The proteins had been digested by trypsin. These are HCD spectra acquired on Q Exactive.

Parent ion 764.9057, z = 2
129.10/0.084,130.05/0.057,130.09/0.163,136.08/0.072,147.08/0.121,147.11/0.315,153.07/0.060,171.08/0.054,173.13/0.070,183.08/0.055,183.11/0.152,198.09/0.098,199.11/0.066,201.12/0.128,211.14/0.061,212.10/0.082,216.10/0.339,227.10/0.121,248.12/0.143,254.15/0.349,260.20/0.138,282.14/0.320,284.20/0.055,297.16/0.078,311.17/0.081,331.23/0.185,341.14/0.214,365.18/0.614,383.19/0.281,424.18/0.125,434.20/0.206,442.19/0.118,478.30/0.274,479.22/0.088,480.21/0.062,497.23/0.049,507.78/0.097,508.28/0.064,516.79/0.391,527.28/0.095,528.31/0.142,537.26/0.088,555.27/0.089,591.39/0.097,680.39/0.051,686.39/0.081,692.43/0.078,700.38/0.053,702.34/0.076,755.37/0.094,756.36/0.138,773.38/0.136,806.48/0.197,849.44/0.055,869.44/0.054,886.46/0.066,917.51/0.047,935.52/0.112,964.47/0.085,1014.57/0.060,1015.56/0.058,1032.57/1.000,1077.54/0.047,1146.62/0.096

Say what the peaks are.
147.11,y1 +K
260.20,y2 +I
331.23,y3 +A
478.30,y4 +F
591.39,y5 +L
692.43,y6 +T
806.48,y7 +N
935.52,y8 +E
1032.57,y9 +P
516.79,y9²⁺
1146.62,y10 +N
183.08,b2 +(pyro)-QA
282.14,b3 +V
383.19,b4 +T
497.23,b5 +N
129.10,y1-H2O
130.09,y1-NH3
917.51,y8-H2O
507.78,y9-H2O²⁺
508.28,y9-NH3²⁺
700.38,y13-H2O²⁺
365.18,b4-H2O
479.22,b5-H2O
480.21,b5-NH3
254.15,a3
173.13,int. VT-CO
183.11,int. VT-H2O
198.09,int. TN-H2O
199.11,int. PE-CO
201.12,int. VT
212.10,int. NP
216.10,int. TN
227.10,int. PE
341.14,int. NPE
442.19,int. TNPE
555.27,int. PENTL
702.34,int. PENTLF

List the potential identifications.
(pyro)-QAVTNPENTLFAIK [confident, 99%]

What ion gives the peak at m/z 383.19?
That's b4 at m/z 383.19, in other words the first 4 residues (QAVT), charge 1+.